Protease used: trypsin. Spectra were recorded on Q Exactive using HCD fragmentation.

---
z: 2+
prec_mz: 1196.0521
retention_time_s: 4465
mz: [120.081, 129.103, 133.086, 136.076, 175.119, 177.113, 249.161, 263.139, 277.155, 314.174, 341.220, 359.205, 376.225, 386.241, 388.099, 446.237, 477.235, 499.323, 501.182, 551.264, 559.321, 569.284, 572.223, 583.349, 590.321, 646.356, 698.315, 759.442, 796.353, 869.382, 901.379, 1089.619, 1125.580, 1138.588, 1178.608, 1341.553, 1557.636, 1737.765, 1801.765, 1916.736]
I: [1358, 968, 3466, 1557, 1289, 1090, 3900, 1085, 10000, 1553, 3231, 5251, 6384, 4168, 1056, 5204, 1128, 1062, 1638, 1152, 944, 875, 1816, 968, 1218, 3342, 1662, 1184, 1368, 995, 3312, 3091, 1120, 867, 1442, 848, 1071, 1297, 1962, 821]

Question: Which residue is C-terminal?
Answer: It is arginine (R).

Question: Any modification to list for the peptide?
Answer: Yes. Present: carbamidomethylation on C10, carbamidomethylation on C11 and oxidation on M12.

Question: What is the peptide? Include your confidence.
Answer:
1. IYVVDPFSEC(cam)C(cam)M(ox)DISLSPSR [90%]

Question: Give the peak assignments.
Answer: {"120.08": "imm. F", "136.08": "imm. Y", "175.12": "y1", "249.16": "a2", "263.14": "YV internal", "277.16": "b2", "314.17": "VVD internal", "359.21": "y3", "376.23": "b3", "446.24": "y4", "477.24": "YVVD internal", "559.32": "y5", "590.32": "b5", "646.36": "y6", "759.44": "y7", "869.38": "y15-CH4SO++", "901.38": "y15++", "1341.55": "y11", "1557.64": "y13", "1737.77": "y15-CH4SO", "1801.77": "y15"}